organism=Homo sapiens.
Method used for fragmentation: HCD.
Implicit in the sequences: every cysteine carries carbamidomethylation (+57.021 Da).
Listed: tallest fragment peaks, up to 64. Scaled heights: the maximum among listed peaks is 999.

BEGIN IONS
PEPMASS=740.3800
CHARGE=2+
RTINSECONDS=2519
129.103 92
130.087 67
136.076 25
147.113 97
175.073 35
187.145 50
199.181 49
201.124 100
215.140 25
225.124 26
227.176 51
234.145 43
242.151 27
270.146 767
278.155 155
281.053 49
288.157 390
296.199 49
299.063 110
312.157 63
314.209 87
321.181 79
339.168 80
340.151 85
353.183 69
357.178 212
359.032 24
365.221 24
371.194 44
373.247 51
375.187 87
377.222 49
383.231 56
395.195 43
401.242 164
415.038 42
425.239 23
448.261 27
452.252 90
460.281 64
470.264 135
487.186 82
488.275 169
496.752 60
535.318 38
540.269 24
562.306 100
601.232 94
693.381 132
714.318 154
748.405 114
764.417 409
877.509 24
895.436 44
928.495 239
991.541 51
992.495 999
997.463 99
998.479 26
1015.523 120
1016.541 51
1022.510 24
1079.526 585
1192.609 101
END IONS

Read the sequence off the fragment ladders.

Precursor at m/z 740.3800 and 2+, hence neutral mass 1478.745 Da.

Reading from the C-terminal end, the y series starts at water plus a proton (19.018):
y1 147.113: +128.095 = K
y2 278.155: +131.042 = M
y3 377.222: +99.067 = V
y4 448.261: +71.039 = A
y5 562.306: +114.045 = N
y ion 748.405: +186.099 = a gap that may be W, or S + V (this step gives no order)
y ion 895.436: +147.031 = M(+15.99)
y ion 992.495: +97.059 = P
y ion 1079.526: +87.031 = S
y ion 1192.609: +113.083 = L/I
Whole peptide (MH+) minus the last y ion: 287.14 = a gap that may be M + R, or T + W (this step gives no order)

b series (read from the N-terminus; start 1.007, a proton):
b2 175.073: +174.066 = maybe S + S
b3 288.157: +113.084 = L/I
b4 401.242: +113.085 = L/I
b5 488.275: +87.033 = S

So far the sequence reads <174.066>LLSPM[Oxidation]<186.099>NAVMK, with masses in place of the unread parts. L is written for L/I.

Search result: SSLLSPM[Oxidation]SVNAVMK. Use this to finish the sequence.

174.066 Da is SS, whose residues add up to 174.064.
186.099 Da is SV, whose residues add up to 186.100.
Peptide mass: 1478.747 Da (calculated).

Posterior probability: 99%
What each peak is: y1-H2O 129.103, y1-NH3 130.087, y1 147.113, b2 175.073, internal LL-CO 199.181, internal SL 201.124, internal LL 227.176, b3-H2O 270.146, y2 278.155, b3 288.157, internal SLL-H2O 296.199, internal SLL 314.209, a4 373.247, y3 377.222, b4-H2O 383.231, b4 401.242, y4 448.261, a5 460.281, b5-H2O 470.264, b5 488.275, y9^2+ 496.752, y10^2+ 540.269, y5 562.306, y7 748.405, y8 895.436, y9-CH4SO 928.495, y9 992.495, y10-CH4SO 1015.523, y10 1079.526, y11 1192.609